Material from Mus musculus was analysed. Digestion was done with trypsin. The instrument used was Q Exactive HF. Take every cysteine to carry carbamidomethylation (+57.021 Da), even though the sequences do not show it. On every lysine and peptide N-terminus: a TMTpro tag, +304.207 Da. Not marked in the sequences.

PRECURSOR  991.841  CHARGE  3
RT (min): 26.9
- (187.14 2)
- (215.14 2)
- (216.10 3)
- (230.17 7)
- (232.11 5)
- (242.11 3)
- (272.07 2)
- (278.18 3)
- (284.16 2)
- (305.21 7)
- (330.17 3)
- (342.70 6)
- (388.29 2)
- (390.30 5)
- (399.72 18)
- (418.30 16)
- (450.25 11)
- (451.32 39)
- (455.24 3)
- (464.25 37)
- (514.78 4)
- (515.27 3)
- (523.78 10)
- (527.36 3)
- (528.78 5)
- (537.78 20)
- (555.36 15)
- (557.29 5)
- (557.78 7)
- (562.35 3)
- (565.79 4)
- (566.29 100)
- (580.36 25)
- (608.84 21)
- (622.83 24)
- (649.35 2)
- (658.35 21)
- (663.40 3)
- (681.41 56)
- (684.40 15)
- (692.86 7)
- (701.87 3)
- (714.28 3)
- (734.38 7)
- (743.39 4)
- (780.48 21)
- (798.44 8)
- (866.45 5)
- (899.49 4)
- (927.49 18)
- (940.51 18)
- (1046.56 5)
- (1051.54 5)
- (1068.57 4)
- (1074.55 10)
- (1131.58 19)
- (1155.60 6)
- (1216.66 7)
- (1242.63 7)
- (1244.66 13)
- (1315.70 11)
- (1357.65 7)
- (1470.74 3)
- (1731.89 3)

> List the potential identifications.
LHENEFGIASTLDSSQCVTEK - very strong

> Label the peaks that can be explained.
| m/z | ion |
|---|---|
| 187.14 | int. TL-CO |
| 215.14 | int. TL |
| 216.10 | int. SQ |
| 278.18 | b2 2+ |
| 305.21 | whole tag |
| 330.17 | int. TLD |
| 342.70 | b3 2+ |
| 390.30 | a1 |
| 399.72 | b4 2+ |
| 418.30 | b1 |
| 451.32 | y1 |
| 455.24 | b5-H2O 2+ |
| 464.25 | b5 2+ |
| 527.36 | a2 |
| 528.78 | b6-H2O 2+ |
| 537.78 | b6 2+ |
| 555.36 | b2 |
| 557.29 | b7-H2O 2+ |
| 557.78 | b7-NH3 2+ |
| 562.35 | y2-H2O |
| 566.29 | b7 2+ |
| 580.36 | y2 |
| 622.83 | b8 2+ |
| 649.35 | b9-H2O 2+ |
| 658.35 | b9 2+ |
| 663.40 | y3-H2O |
| 681.41 | y3 |
| 684.40 | b3 |
| 692.86 | b10-H2O 2+ |
| 701.87 | b10 2+ |
| 743.39 | b11-H2O 2+ |
| 780.48 | y4 |
| 798.44 | b4 |
| 866.45 | b13 2+ |
| 899.49 | a5 |
| 927.49 | b5 |
| 940.51 | y5 |
| 1046.56 | a6 |
| 1051.54 | y6-NH3 |
| 1068.57 | y6 |
| 1074.55 | b6 |
| 1131.58 | b7 |
| 1155.60 | y7 |
| 1216.66 | a8 |
| 1242.63 | y8 |
| 1244.66 | b8 |
| 1315.70 | b9 |
| 1357.65 | y9 |
| 1470.74 | y10 |
| 1731.89 | b13 |

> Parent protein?
Alpha-fetoprotein (Afp, P02772), residues 21 to 41.

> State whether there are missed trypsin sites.
Missed cleavages: none.